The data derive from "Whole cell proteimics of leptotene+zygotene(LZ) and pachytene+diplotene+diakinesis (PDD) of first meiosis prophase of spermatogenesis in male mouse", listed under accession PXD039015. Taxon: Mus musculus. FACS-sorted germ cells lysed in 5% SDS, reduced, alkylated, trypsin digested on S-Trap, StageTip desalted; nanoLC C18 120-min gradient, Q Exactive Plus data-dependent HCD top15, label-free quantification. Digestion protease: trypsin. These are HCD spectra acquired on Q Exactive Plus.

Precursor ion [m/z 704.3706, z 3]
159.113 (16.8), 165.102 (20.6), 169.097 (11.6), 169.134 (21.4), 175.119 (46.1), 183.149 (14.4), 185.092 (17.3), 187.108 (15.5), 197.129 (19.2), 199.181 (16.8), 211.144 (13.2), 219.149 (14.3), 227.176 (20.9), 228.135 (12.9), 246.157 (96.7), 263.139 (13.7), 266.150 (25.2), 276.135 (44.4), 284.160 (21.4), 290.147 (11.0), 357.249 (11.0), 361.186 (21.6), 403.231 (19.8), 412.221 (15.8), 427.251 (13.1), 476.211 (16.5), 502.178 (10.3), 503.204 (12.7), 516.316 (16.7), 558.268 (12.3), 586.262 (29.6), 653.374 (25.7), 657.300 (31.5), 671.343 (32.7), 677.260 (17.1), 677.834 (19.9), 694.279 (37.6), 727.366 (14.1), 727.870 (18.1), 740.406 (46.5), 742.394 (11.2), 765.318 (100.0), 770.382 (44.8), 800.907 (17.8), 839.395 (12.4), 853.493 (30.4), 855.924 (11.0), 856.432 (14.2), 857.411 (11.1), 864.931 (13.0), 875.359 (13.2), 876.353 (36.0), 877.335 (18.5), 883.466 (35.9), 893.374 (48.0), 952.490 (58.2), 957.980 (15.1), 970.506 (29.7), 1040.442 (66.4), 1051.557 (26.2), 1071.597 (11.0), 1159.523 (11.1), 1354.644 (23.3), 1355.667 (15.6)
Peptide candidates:
1. VPSVQFVGDDDVLSHILDR, good
Elemental formula: C93H147N25O31
Calculated mass: 2110.0695 Da
Precursor error: +9.7 ppm
Backbone bonds with an ion: 15 of 18
Observed mass: 2110.090 Da
Order not fixed by the main ion series: G8-D11
Explained peaks:
159.113 (16.8) = none, 165.102 (20.6) = none, 169.097 (11.6) = none, 169.134 (21.4) = a2, 175.119 (46.1) = y1, 183.149 (14.4) = none, 185.092 (17.3) = none, 187.108 (15.5) = none, 197.129 (19.2) = b2, 199.181 (16.8) = none, 211.144 (13.2) = none, 219.149 (14.3) = none, 227.176 (20.9) = none, 228.135 (12.9) = none, 246.157 (96.7) = none, 263.139 (13.7) = none, 266.150 (25.2) = b3-H2O, 276.135 (44.4) = none, 284.160 (21.4) = b3, 290.147 (11.0) = y2, 357.249 (11.0) = none, 361.186 (21.6) = none, 403.231 (19.8) = y3, 412.221 (15.8) = PSVQ internal, 427.251 (13.1) = y7++, 476.211 (16.5) = none, 502.178 (10.3) = none, 503.204 (12.7) = none, 516.316 (16.7) = y4, 558.268 (12.3) = none, 586.262 (29.6) = none, 653.374 (25.7) = y5, 657.300 (31.5) = none, 671.343 (32.7) = y18+++, 677.260 (17.1) = none, 677.834 (19.9) = y12++, 694.279 (37.6) = none, 727.366 (14.1) = y13++, 727.870 (18.1) = y13++ M+1, 740.406 (46.5) = y6, 742.394 (11.2) = none, 765.318 (100.0) = none, 770.382 (44.8) = none, 800.907 (17.8) = y14++, 839.395 (12.4) = none, 853.493 (30.4) = y7, 855.924 (11.0) = y15-H2O++, 856.432 (14.2) = y15-NH3++, 857.411 (11.1) = none, 864.931 (13.0) = y15++, 875.359 (13.2) = none, 876.353 (36.0) = none, 877.335 (18.5) = none, 883.466 (35.9) = none, 893.374 (48.0) = none, 952.490 (58.2) = none, 957.980 (15.1) = y17++, 970.506 (29.7) = none, 1040.442 (66.4) = none, 1051.557 (26.2) = none, 1071.597 (11.0) = none, 1159.523 (11.1) = b11, 1354.644 (23.3) = y12, 1355.667 (15.6) = none